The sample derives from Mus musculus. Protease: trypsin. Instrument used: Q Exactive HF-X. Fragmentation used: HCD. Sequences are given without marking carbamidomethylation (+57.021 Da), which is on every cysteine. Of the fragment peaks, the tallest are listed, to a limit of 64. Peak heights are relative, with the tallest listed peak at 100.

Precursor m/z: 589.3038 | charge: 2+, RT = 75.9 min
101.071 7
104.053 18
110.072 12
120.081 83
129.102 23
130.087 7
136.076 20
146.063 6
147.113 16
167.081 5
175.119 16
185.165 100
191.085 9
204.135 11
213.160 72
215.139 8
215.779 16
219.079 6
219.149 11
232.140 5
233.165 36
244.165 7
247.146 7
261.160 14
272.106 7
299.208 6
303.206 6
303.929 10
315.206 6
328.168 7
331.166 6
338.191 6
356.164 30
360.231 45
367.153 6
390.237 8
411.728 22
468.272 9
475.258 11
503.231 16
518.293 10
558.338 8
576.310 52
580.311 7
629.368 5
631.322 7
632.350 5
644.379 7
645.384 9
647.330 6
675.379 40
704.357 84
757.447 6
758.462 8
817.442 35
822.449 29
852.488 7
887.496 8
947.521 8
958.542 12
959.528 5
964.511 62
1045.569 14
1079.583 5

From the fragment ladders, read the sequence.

The precursor's neutral mass is 1176.593 Da, given m/z 589.3038 and charge 2+.

Beginning at water plus a proton (19.018), read the y ions from the C-terminus:
y1 175.119: +156.101 = R
y2 232.140: +57.021 = G
y3 360.231: +128.091 = K
y4 475.258: +115.027 = D
y5 576.310: +101.052 = T
y6 675.379: +99.069 = V
y7 822.449: +147.070 = F
Subtracting the last y ion from MH+: 355.15 = an unresolved gap

Stepping through the b ions from the N-terminus, beginning from a proton (1.007):
b? 356.164: +355.157 = an unresolved gap
b? 503.231: +147.067 = F

These steps get as far as [gap 355.157]FVTDKGR, leaving the gaps open.

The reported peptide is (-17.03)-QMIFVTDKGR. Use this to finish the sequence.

The gap of 355.157 is (-17.03)-QMI, calculated 355.157.
The whole peptide comes to 1176.596 Da, against 1176.593 measured.

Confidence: confident, 99%
Labelled peaks: y1 (175.119), y2 (232.140), y3 (360.231), y4 (475.258), y5 (576.310), y6 (675.379), y6++ (338.191), y7 (822.449), y7++ (411.728), y8++ (468.272), b3 (356.164), b4 (503.231), a3 (328.168), immonium Q (101.071), immonium M (104.053), immonium F (120.081)
Probably co-isolated: LVFLGEQSVGK (2+, m/z 588.84): y1 (147.113), y2 (204.135), b2 (213.160), y3 (303.206), y4 (390.237), y5 (518.293), y7 (704.357), y8 (817.442), y9 (964.511)